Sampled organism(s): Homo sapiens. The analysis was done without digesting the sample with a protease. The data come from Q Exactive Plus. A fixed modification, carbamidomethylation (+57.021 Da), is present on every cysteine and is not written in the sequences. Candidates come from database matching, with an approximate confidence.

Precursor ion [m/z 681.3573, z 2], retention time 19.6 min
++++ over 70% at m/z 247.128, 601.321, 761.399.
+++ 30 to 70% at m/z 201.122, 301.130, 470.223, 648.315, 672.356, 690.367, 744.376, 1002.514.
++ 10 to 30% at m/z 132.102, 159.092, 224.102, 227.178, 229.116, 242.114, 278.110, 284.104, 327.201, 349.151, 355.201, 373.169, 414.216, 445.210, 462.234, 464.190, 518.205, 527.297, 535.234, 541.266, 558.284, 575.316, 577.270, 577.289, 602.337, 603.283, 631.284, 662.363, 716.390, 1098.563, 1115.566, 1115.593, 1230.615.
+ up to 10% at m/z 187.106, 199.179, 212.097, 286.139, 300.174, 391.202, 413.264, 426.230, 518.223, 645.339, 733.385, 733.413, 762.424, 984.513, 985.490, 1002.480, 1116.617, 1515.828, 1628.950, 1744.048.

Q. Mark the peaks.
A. y1 at 132.102 | imm(W) at 159.092 | a2 at 199.179 | PSG-H2O internal at 224.102 | b2 at 227.178 | y2-H2O at 229.116 | PSG internal at 242.114 | y2 at 247.128 | GID internal at 286.139 | WN internal at 301.130 | NYA internal at 349.151 | IWN internal at 414.216 | WNY internal at 464.190 | PSGID internal at 470.223 | b4 at 527.297 | WNYA internal at 535.234 | y6 at 601.321 | a5 at 662.363 | y7 at 672.356 | b5 at 690.367 | b6-NH3 at 744.376 | b6 at 761.399 | b9-NH3 at 985.490 | b9 at 1002.514 | b10-NH3 at 1098.563 | b10 at 1115.593 | b11 at 1230.615

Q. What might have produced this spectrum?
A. IIWNYAPSGIDI (very high, 99%)

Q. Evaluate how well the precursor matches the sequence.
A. Theoretical m/z = 681.3586, thus error = -1.9 ppm.

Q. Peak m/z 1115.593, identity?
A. Peak at m/z 1115.593, assigned b10: the first 10 residues (IIWNYAPSGI), charge 1+.

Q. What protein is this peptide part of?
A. Ceruloplasmin (CP, P00450), residues 381 to 392.

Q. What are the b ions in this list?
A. b2, b4, b5, b6, b9, b10 and b11.